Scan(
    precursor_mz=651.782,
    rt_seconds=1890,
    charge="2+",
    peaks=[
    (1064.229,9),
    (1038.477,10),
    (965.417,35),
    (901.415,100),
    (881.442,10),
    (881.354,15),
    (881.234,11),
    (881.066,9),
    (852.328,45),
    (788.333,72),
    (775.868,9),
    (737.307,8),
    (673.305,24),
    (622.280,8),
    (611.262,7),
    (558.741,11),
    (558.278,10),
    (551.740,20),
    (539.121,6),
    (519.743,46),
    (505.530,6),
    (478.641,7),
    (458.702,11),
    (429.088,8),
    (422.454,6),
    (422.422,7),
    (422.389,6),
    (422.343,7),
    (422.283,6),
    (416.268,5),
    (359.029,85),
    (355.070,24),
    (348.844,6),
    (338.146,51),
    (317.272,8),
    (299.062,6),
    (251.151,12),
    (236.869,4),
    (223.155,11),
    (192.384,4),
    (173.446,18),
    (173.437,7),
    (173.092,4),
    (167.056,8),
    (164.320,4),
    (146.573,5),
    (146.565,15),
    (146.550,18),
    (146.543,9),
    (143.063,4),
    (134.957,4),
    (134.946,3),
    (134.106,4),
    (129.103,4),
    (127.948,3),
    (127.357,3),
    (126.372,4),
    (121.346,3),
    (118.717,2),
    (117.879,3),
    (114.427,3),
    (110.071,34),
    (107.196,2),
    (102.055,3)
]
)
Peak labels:
m/z 102.06: imm(E)
m/z 110.07: imm(H)
m/z 173.09: a2
m/z 338.15: b3
m/z 519.74: y8-CH4SO++
m/z 551.74: y8++
m/z 558.28: y4-CH4SO
m/z 622.28: y4
m/z 673.31: y5-CH4SO
m/z 737.31: y5
m/z 788.33: y6-CH4SO
m/z 852.33: y6
m/z 901.42: y7-CH4SO
m/z 965.42: y7
m/z 1038.48: y8-CH4SO
Assignment: AEHLDDM(+15.99)NRW
Confidence in the match: 0.99
Lower-ranked matches: nothing close
Formula: C54H79N17O19S
Calculated monoisotopic mass: 1301.5459 Da
Matched intensity: 52%
Cleavages seen: 5 of 9
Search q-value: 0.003
Precursor neutral mass: 1301.549 Da

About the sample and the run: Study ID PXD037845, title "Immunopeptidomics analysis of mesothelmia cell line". Sample origin: Homo sapiens. Sample preparation did not include digestion with a protease. The peptides were measured on Orbitrap Fusion.